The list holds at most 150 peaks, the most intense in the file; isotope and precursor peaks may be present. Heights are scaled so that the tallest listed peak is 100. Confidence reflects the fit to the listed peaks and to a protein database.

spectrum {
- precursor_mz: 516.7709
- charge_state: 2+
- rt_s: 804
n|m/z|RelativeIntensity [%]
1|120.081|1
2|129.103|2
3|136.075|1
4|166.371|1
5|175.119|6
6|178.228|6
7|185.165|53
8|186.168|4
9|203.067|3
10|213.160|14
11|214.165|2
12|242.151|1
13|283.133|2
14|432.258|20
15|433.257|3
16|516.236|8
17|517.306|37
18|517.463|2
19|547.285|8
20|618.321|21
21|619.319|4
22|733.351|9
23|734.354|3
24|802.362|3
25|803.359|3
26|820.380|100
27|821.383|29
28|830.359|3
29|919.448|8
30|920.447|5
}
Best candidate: LVSDADGSLR
Certainty: 99%
Modified residues: none
Elemental formula: C42H73N13O17
Source protein: Uncharacterized protein (I4F81_012605, A0ACC3CJ65)
Peak assignments: y1 +R (175.119); y4 +GSL (432.258); y5 +D (547.285); y6 +A (618.321); y7 +D (733.351); y8 +S (820.380); y9 +V (919.448); b2 +LV (213.160); y8-NH3 (803.359); a2 (185.165); SD internal (203.067); a2 isotope (186.168); b2 isotope (214.165); y6 isotope (619.319); y7 isotope (734.354); y8 isotope (821.383); y9 isotope (920.447)

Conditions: The sample analysed here came from Pyropia haitanensis. Experimental condition: material: thalli; treatment: desiccation to 5% relative water content. The digest was prepared with trypsin. Measured on Orbitrap Fusion Lumos (HCD).